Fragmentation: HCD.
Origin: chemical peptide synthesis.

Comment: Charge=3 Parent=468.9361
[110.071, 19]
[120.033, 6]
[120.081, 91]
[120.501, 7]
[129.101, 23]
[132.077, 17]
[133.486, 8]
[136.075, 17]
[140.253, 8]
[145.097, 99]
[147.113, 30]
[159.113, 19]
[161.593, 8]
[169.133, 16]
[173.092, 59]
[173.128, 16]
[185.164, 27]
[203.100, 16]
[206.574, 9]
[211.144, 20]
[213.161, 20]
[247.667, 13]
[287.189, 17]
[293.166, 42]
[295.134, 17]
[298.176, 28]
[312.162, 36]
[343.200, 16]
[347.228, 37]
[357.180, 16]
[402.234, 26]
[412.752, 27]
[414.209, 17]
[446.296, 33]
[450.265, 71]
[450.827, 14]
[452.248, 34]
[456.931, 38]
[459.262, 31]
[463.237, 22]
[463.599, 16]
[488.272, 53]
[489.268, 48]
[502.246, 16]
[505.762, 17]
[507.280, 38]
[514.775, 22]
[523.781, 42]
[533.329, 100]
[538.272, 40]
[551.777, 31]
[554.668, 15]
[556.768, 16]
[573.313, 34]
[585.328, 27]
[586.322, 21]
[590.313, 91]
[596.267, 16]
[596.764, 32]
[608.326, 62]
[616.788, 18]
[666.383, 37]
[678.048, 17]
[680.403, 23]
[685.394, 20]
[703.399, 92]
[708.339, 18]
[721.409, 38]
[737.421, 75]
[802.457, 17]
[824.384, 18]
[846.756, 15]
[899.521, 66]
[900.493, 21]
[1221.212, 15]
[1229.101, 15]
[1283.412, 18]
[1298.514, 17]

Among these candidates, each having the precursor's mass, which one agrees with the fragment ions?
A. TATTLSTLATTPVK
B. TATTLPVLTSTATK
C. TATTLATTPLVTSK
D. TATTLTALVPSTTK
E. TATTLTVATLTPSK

B; TATTLPVLTSTATK.

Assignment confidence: almost certain
Annotation: 147.113 y1 | 507.280 y5 | 608.326 y6 | 721.409 y7 | 173.092 b2 | 488.272 b5 | 585.328 b6 | 129.101 y1-18 | 402.234 y4-18 | 489.268 y5-18 | 590.313 y6-18 | 703.399 y7-18 | 899.521 y9-18 | 450.265 y9-18^2 | 357.180 b4-18 | 666.383 b7-18 | 145.097 a2